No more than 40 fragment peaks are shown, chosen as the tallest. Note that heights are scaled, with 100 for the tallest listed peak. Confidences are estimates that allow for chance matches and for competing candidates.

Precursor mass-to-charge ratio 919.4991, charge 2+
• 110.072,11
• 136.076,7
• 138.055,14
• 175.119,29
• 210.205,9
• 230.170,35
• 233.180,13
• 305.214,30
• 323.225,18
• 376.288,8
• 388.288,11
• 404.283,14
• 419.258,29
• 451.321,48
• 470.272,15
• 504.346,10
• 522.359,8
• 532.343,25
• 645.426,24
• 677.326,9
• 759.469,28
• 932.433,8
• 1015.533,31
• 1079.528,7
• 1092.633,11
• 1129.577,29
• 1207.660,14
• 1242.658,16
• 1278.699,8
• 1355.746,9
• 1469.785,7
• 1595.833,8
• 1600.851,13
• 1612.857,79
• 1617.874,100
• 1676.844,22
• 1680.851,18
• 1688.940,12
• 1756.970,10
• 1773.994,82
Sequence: (tmtpro)-NLINPQM(ox)YQQLR [90%]
Modifications: a TMTpro tag on the N-terminus and oxidation on M7; Elemental formula: C74[13C]7H133N21[15N]2O23S; Theoretical neutral mass: 1836.9841 Da; Error: -0.2 ppm; Explained intensity: 31%; Bond coverage: 5 of 11; Species: Homo sapiens; Stretches of unproven order: P5-L11
Peak assignments:
Y immonium	136.076
y1	175.119
whole tag	305.214
b1	419.258
a2	504.346
b2	532.343
b3	645.426
b4	759.469
y8-CH4SO	1015.533
y8	1079.528
y9-CH4SO	1129.577
y10-CH4SO	1242.658
y11-CH4SO	1355.746

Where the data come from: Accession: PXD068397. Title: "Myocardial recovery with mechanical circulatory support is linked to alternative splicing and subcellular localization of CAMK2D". In terms of species, the sample is from Homo sapiens. The peptides come from proteins digested with trypsin. Data were collected on Q Exactive HF-X. Fragments with a clear isotope pattern were recalculated as singly charged ions.